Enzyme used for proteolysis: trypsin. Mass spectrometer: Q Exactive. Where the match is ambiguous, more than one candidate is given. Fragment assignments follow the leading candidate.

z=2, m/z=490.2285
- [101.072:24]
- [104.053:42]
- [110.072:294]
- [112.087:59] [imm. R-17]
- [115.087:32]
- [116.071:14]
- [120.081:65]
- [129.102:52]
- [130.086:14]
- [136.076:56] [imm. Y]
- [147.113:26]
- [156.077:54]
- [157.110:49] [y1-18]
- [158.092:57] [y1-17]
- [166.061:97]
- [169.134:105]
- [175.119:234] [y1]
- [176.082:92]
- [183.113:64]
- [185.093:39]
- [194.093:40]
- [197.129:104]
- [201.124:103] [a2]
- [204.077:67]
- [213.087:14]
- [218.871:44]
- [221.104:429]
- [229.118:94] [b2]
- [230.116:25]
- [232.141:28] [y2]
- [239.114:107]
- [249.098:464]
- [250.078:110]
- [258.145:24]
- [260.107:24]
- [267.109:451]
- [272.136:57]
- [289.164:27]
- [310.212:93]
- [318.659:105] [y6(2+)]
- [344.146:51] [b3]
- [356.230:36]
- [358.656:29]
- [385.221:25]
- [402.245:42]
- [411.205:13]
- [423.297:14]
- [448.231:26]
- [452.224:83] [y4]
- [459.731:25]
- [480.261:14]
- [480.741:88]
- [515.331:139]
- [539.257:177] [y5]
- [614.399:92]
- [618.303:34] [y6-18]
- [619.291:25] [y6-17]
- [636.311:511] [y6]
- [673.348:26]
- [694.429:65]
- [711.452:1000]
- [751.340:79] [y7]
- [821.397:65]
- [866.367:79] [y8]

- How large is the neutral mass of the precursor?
  Multiplying (m/z − 1.00728) by 2 gives a neutral mass of 978.442 Da.

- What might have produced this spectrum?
  * LDDPSGYGR, 98%

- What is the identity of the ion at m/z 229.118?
  You are looking at b2 at m/z 229.118, which corresponds to the first 2 residues (LD), charge 1+.

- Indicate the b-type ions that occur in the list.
  b2 and b3.